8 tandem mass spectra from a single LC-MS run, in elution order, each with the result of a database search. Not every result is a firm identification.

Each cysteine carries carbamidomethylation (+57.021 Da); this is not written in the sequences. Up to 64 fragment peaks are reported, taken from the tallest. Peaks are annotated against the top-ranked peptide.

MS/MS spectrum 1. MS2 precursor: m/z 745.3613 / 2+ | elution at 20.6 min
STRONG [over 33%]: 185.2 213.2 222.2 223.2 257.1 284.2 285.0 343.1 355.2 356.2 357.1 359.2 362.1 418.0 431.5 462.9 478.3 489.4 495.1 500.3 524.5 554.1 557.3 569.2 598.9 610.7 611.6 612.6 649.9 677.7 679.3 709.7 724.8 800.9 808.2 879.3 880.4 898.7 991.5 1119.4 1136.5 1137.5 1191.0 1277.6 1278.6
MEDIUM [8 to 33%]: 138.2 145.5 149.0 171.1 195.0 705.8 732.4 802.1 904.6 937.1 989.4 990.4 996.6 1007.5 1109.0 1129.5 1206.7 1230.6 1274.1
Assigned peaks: a2 = 185.2, b2-H2O = 195.0, b2 = 213.2, y2-H2O = 257.1, b3 = 284.2, b4 = 355.2, y6 = 679.3, y7 = 808.2, y8 = 879.3, y9-H2O = 989.4, y9-NH3 = 990.4, y9 = 1007.5, y11 = 1206.7, y12 = 1277.6, y12 isotope = 1278.6
Proposed peptide: (ac)-AVAAQQAESESTQK
Estimated confidence: 85%

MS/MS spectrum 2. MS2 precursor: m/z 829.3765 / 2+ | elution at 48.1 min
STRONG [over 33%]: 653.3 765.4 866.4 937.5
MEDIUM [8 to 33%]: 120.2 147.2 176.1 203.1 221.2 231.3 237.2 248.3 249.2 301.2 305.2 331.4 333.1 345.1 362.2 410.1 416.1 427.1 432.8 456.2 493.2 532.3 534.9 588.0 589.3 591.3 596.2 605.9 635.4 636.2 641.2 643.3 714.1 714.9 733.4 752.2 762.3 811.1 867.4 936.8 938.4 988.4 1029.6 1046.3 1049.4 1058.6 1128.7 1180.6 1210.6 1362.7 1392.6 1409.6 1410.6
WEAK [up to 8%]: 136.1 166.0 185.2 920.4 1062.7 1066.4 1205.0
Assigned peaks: y1 = 147.2, a2 = 221.2, y2 = 248.3, b2 = 249.2, y3-NH3 = 345.1, y3 = 362.2, y5 = 596.2, y6-H2O = 635.4, y6 = 653.3, y7 = 752.2, y8 = 866.4, y8 isotope = 867.4, y9-NH3 = 920.4, y9 = 937.5, y9 isotope = 938.4, b9-NH3 = 988.4, y10 = 1066.4, y11 = 1180.6, b13-H2O or y13-NH3 = 1392.6, y13 = 1409.6
Proposed peptide: FTS(fo)NNEANVGSFNTK
Estimated confidence: 85%

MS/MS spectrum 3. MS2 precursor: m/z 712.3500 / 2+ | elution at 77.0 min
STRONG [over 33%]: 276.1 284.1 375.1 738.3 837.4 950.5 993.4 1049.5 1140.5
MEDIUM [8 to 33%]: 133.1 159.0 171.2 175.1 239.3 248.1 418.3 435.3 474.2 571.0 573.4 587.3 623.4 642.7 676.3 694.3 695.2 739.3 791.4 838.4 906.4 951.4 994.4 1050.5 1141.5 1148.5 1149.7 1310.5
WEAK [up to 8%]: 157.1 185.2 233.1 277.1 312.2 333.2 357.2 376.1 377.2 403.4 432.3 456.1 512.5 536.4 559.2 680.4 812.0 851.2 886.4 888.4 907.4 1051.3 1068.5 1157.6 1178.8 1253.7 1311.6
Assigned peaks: y1-H2O = 157.1, y1 = 175.1, a2 = 248.1, b2 = 276.1, b3-H2O = 357.2, b3 = 375.1, b3 isotope = 376.1, y3-NH3 = 418.3, y3 = 435.3, b4-H2O = 456.1, b4 = 474.2, y4 = 536.4, a5 = 559.2, b5 = 587.3, y5 = 623.4, y6 = 738.3, y6 isotope = 739.3, y7 = 837.4, y7 isotope = 838.4, b8 = 888.4, y8 = 950.5, y8 isotope = 951.4, y9 = 1049.5, y9 isotope = 1050.5, b10-H2O = 1068.5, y10 = 1148.5, y10 isotope = 1149.7
Proposed peptide: N(deam)CVVLVDSTPYR
Estimated confidence: 99%

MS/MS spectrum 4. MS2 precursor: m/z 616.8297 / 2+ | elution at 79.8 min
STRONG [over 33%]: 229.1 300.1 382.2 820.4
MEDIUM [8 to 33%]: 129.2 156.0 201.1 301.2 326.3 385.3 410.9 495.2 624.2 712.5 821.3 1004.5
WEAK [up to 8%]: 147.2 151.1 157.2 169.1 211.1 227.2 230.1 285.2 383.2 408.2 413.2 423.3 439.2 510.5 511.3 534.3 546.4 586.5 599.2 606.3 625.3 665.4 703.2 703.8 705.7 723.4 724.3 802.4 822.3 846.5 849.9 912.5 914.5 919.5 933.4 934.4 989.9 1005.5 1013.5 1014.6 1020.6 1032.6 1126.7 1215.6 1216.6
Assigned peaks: y1 = 156.0, a2 = 201.1, b2-H2O = 211.1, b2 = 229.1, y2 = 285.2, b3 = 300.1, y3 = 382.2, y3 isotope = 383.2, a4 = 385.3, y7++ = 410.9, b4 = 413.2, y4 = 495.2, y5-H2O = 606.3, y5 = 624.2, y5 isotope = 625.3, y6 = 723.4, y6 isotope = 724.3, y7-H2O = 802.4, y7 = 820.4, y7 isotope = 821.3, y8 = 933.4, y8 isotope = 934.4, y9 = 1004.5, y9 isotope = 1005.5
Proposed peptide: VEALPVELPEH
Estimated confidence: 99%

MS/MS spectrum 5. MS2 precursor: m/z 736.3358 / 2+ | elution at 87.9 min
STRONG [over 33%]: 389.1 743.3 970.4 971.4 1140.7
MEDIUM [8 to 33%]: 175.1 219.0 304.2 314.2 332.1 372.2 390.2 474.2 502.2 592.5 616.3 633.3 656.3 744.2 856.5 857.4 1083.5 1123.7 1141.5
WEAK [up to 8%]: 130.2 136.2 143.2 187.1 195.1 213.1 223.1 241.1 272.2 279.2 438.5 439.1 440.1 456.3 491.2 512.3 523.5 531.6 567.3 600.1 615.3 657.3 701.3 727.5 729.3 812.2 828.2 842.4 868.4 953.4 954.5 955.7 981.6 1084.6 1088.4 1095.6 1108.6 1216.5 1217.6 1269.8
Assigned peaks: Y immonium = 136.2, y1 = 175.1, a2 = 304.2, b2-H2O = 314.2, b2 = 332.1, y6++ = 372.2, b3 = 389.1, b3 isotope = 390.2, a4 = 474.2, b4 = 502.2, b5 = 616.3, y5 = 656.3, y5 isotope = 657.3, parent-H2O++ = 727.5, b6 = 729.3, y6 = 743.3, y6 isotope = 744.2, y7 = 856.5, y7 isotope = 857.4, y8-NH3 = 953.4, y8-NH3 isotope = 954.5, y8 = 970.4, y8 isotope = 971.4, y9 = 1083.5, y9 isotope = 1084.6, y10 = 1140.7, y10 isotope = 1141.5
Proposed peptide: (ac)-CEGINISGNFYR
Estimated confidence: 85%

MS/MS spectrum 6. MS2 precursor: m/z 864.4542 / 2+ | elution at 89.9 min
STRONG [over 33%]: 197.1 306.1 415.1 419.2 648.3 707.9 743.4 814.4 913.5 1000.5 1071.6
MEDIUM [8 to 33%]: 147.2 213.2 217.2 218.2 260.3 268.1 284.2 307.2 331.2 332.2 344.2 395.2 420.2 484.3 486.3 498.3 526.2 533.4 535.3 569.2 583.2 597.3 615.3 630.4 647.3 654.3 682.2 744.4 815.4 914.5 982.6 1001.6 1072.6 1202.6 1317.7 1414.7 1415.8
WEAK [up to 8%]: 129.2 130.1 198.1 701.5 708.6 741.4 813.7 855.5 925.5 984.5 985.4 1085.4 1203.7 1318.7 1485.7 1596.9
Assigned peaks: y1-H2O = 129.2, y1 = 147.2, y2 = 260.3, y3 = 331.2, a5 = 498.3, b5 = 526.2, y6-H2O = 597.3, y6 = 615.3, y15++ = 707.9, y8 = 743.4, y8 isotope = 744.4, y9 = 814.4, parent-H2O++ = 855.5, y10 = 913.5, y11-H2O = 982.6, b10 = 985.4, y11 = 1000.5, y11 isotope = 1001.6, y12 = 1071.6, y12 isotope = 1072.6, y13 = 1202.6, y13 isotope = 1203.7, y14 = 1317.7, y14 isotope = 1318.7, y15 = 1414.7, y15 isotope = 1415.8, y16 = 1485.7, y17-H2O = 1596.9
Proposed peptide: IT(fo)APDMASVAGAANVAIK
Estimated confidence: 75%
Alternatives: (fo)-ITAPDMASVAGAANVAIK, probability 5%
Too few site-determining ions to place the modification firmly.

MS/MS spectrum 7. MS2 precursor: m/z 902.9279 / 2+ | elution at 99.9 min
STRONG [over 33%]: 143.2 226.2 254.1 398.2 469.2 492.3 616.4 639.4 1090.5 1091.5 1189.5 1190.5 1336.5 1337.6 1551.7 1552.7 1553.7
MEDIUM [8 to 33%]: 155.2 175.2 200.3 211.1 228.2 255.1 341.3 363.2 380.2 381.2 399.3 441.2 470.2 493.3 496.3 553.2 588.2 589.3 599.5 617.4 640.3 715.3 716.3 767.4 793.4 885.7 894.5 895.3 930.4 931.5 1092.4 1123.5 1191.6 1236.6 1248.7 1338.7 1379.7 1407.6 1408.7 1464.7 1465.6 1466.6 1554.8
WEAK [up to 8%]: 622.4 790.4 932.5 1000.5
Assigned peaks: y1 = 175.2, a2 = 226.2, b2 = 254.1, b3 = 341.3, b4-H2O = 380.2, b4 = 398.2, b4 isotope = 399.3, a5 = 441.2, b5 = 469.2, b5 isotope = 470.2, y4 = 492.3, y4 isotope = 493.3, a6 = 588.2, b6 = 616.4, b6 isotope = 617.4, y5-NH3 = 622.4, y5 = 639.4, y5 isotope = 640.3, b7 = 715.3, b7 isotope = 716.3, y6 = 767.4, y7 = 930.4, y7 isotope = 931.5, y8 = 1090.5, y8 isotope = 1091.5, y9 = 1189.5, y10 = 1336.5, y11 = 1407.6, y12 = 1464.7, y13 = 1551.7
Proposed peptide: (+26)-VQSGAFVCYQFPGYR
Estimated confidence: 90%

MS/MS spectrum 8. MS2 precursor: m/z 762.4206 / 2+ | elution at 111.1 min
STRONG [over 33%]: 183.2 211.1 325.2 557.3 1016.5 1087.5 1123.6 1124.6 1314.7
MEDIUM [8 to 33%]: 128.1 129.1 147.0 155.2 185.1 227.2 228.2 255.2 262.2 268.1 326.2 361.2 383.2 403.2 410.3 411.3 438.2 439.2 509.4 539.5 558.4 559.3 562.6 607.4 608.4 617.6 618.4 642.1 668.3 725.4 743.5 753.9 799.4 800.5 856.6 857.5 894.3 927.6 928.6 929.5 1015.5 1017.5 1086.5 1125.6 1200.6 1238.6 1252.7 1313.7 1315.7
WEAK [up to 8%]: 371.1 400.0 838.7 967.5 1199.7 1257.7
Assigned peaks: y1 = 147.0, a2 = 183.2, b2 = 211.1, y2 = 262.2, b3 = 268.1, b4 = 325.2, y3 = 361.2, y7++ = 400.0, a5 = 410.3, b5 = 438.2, b6 = 509.4, y5 = 557.3, y6-H2O = 668.3, b8 = 725.4, y7 = 799.4, y7 isotope = 800.5, b9 = 838.7, y8 = 928.6, b10 = 967.5, y9 = 1015.5, y10 = 1086.5, y11 = 1199.7, y13 = 1313.7
Proposed peptide: (+26)-IAGGLASELEPVVDK
Estimated confidence: 85%

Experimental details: The sample was prepared from Danio rerio. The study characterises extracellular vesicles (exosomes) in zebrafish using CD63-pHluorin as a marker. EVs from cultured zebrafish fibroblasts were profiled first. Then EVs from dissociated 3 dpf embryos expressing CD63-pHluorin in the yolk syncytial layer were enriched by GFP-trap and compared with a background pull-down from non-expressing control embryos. Experimental condition: material: extracellular vesicles. Peptides were generated by digestion with trypsin. Instrument: LTQ Orbitrap, HCD. MS2 resolution: low (0.5 m/z tolerance).